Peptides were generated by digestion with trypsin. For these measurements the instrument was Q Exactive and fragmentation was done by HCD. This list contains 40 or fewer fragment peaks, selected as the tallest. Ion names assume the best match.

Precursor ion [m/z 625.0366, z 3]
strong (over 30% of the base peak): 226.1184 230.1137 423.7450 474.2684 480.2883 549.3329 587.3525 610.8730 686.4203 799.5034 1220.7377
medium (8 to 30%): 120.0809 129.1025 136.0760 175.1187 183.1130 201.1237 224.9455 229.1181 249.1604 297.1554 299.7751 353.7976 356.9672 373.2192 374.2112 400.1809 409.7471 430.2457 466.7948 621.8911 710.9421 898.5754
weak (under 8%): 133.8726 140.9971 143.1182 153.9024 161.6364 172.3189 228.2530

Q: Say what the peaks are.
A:
y1	175.12
a2	201.12
int PQ	226.12
b2	229.12
int PQA	297.16
y3	373.22
y4	474.27
y5	587.35
y11²⁺	610.87
y6	686.42
y7	799.50
y8	898.58
y11	1220.74

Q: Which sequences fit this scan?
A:
#1 LDPQAKPPQVLVLTPTR (confidence 0.99)

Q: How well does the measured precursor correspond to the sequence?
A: +2.5 ppm, based on a calculated m/z of 625.0350.